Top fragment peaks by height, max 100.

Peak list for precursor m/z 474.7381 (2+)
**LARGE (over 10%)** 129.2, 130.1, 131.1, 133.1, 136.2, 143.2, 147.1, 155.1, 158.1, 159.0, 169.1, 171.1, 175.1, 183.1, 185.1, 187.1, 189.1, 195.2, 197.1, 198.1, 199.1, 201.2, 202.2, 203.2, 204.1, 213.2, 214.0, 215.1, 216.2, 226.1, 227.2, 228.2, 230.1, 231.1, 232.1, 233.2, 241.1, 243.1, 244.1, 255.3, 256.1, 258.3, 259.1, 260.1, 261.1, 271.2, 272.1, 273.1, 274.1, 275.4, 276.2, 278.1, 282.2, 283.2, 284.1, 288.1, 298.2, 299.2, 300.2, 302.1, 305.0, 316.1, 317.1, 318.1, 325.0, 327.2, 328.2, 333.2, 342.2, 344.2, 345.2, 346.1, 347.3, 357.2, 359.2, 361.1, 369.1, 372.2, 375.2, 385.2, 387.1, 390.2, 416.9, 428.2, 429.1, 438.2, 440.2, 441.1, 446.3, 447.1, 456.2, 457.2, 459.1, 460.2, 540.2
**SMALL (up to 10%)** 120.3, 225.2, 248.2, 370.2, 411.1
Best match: SVLEEMGLA, highly likely
Elemental formula: C40H69N9O15S | Calculated monoisotopic mass: 947.4634 Da | Share of listed intensity explained: 16% | Backbone bonds with an ion: 4 of 8 | Protein: AP-1 complex subunit sigma-1A (AP1S1, P61966) | Protein positions: 150-158 | Taxon: Homo sapiens | Observed mass: 947.462 Da
Annotated peaks: a2 159.0, b2 187.1, y2 203.2, b4 429.1, b3 300.2, b3-H2O 282.2, a3 272.1, b2-H2O 169.1

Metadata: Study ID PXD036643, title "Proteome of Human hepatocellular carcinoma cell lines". Origin (species): Homo sapiens. Experimental condition: run type: fraction series; strain: HCCLM3; material: cultured cells; health: hepatocellular carcinoma; medium: DMEM with 10% fetal bovine serum; extract: whole-cell lysate tryptic peptides, high-pH reversed-phase fractionated; fraction: 3. Digestion enzyme: trypsin. Acquired on Q Exactive HF with HCD. Expect fragment mass errors of up to 0.5 m/z.